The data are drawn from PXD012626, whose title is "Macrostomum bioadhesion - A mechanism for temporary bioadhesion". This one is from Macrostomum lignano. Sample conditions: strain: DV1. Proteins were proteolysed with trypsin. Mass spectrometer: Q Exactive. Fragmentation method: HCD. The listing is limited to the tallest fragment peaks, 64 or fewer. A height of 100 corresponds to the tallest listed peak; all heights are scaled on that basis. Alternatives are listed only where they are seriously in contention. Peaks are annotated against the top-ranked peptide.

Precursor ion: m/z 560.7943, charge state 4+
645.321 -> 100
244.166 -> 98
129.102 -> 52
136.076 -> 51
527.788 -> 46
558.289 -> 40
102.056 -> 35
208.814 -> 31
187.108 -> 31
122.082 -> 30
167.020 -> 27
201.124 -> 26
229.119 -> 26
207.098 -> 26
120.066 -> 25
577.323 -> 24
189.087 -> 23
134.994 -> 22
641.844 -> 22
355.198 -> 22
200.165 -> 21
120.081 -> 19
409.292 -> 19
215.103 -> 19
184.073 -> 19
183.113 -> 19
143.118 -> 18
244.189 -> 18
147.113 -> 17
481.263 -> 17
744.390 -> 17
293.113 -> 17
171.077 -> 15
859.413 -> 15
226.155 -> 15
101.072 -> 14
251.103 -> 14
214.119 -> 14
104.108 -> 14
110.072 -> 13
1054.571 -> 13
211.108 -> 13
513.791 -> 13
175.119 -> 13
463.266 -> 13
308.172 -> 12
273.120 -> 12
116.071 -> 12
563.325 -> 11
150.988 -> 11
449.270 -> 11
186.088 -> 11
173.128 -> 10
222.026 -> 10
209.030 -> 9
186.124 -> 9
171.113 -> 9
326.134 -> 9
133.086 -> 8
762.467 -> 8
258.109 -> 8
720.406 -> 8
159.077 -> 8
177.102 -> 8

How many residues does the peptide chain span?
Residues: 20.

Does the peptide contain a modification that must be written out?
No modification to report.

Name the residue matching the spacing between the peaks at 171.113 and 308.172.
The gap comes to 137.059. The residue that fits is histidine (H), residue mass 137.059.

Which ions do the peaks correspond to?
101.072: immonium Q; 102.056: immonium E; 110.072: immonium H; 129.102: y1-H2O; 136.076: immonium Y; 143.118: a2; 147.113: y1; 171.113: b2; 186.088: int. GQ; 186.124: int. VN-CO; 187.108: y3^2; 201.124: int. EV-CO; 211.108: int. EV-H2O; 214.119: int. VN; 215.103: int. VD; 226.155: y2-H2O; 229.119: int. EV; 244.166: y2; 258.109: int. QE; 273.120: int. SGQ; 293.113: int. YE; 308.172: b3; 355.198: y3-H2O; 463.266: b8^2; 527.788: b9^2; 558.289: y5; 577.323: b10^2; 641.844: b11^2; 645.321: y6; 744.390: y7; 762.467: b7; 859.413: y8; 1054.571: b9

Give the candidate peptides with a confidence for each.
  AVHKVNLYEVEVDVSGQEPK, probability 99%

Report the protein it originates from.
VWFD domain-containing protein (A0A1I8H5S9), residues 2341 to 2360; the same sequence is also encoded elsewhere (other genes: 3).

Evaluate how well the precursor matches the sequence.
Calculation gives m/z 560.7944, hence an error of -0.2 ppm.